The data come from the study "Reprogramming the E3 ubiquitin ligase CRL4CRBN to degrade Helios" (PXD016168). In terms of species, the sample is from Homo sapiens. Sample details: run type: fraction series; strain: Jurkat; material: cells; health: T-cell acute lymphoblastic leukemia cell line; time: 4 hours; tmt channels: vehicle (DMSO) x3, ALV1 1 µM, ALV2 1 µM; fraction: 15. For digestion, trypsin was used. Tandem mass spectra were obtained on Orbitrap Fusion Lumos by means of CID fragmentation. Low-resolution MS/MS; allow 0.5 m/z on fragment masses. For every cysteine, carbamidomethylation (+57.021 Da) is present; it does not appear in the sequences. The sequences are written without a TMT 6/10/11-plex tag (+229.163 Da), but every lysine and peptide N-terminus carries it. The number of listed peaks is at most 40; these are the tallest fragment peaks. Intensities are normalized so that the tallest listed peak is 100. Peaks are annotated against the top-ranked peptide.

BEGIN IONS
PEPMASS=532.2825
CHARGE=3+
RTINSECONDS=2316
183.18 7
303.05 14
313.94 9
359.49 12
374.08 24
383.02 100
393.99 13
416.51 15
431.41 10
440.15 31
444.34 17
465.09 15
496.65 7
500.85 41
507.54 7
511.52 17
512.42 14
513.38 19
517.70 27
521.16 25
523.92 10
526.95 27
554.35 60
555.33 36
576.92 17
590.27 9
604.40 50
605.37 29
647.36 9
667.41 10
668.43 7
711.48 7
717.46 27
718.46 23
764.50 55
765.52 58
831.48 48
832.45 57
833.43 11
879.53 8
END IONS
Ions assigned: 554.35 y_4+; 667.41 y_5+; 764.50 y_6+; 383.02 y_6++; 496.65 y_8++; 444.34 b_2+; 604.40 b_3+; 717.46 b_4+; 831.48 b_5+; 416.51 b_5++; 465.09 b_6++; 440.15 y_7++ or y_3+
Ranked matches:
  VDCLNPINHQR (99%)
Modified residues: only the fixed ones | Elemental formula: C64[13C]4H112N21[15N]O20S | Monoisotopic mass: 1593.8248 Da | Mass error: +0.5 ppm | Backbone bonds with an ion: 6 of 10 | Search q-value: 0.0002 | Protein: 1-phosphatidylinositol 3-phosphate 5-kinase (PIKFYVE, Q9Y2I7) | Measured neutral mass: 1593.826 Da | Order not shown by the fragments: V1-D2, N8-R11